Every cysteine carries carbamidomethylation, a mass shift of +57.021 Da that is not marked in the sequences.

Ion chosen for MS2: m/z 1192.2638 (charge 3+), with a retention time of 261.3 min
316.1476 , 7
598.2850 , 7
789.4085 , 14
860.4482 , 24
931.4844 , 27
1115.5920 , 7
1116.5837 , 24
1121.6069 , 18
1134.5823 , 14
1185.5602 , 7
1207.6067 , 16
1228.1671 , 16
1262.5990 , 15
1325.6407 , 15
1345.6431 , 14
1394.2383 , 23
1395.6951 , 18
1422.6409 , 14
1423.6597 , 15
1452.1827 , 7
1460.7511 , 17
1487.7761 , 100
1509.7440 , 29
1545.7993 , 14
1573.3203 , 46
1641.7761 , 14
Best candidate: SIDAAVDITNYVMLELGQPMHAFDLAEIN[Deamidated]GGIR, 0.20 / SIDAAVDITNYVMLELGQPMHAFDLAEINGGIR as its M+1 isotope, 0.15
Either deamidation, or the instrument picked a heavier isotope.
Labelled peaks (first sequence):
b3	316.15
b22 2+	1185.56
b12	1262.60
y25 2+	1395.70
y27 2+	1509.74
y15	1641.78

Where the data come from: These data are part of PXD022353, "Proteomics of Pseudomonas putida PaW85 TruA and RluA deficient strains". Sample: Pseudomonas putida KT2440. Recorded for this sample: strain: PaW85 (KT2440 isogenic); material: whole cells; genotype: rluA deletion; medium: M9 glucose + casamino acids; time: mid-log phase. Digestion: trypsin. Mass spectrometer used: LTQ Orbitrap XL.